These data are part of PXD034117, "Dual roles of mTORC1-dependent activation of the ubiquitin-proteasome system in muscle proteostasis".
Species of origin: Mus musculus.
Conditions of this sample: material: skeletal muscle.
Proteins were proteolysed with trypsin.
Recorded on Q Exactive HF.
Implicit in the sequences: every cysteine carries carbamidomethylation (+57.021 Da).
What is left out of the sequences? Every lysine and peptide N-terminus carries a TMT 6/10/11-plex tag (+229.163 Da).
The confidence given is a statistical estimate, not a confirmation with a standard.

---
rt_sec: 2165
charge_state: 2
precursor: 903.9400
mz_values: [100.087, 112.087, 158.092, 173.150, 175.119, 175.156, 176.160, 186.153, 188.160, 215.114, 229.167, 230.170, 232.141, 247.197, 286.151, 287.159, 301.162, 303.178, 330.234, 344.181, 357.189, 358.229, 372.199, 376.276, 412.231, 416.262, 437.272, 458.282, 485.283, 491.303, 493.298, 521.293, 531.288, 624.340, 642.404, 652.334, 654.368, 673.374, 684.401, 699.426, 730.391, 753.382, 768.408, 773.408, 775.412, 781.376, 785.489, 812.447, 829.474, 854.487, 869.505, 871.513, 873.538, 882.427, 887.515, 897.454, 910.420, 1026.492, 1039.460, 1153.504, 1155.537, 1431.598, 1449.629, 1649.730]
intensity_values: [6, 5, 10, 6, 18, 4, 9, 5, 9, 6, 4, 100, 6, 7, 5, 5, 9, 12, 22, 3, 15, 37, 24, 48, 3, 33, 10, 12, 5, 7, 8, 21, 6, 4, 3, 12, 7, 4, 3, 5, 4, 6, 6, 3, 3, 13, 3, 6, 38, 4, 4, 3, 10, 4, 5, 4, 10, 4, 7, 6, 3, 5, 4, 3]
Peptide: QYMEEENYDK [high, 99%]
Mods: only the fixed ones | Molecular formula: C73[13C]8H121N15[15N]2O27S | Monoisotopic mass: 1805.8548 Da | Precursor mass error: +5.9 ppm | Explained intensity: 50% | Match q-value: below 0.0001 | Observed mass: 1805.865 Da
Labelled peaks:
376.28,y1
491.30,y2
654.37,y3
768.41,y4
897.45,y5
1026.49,y6
1155.54,y7
1449.63,y9
358.23,b1
521.29,b2
652.33,b3
781.38,b4
910.42,b5
1039.46,b6
1153.50,b7
1431.60,b9
330.23,a1
493.30,a2
624.34,a3
753.38,a4
882.43,a5
230.17,whole tag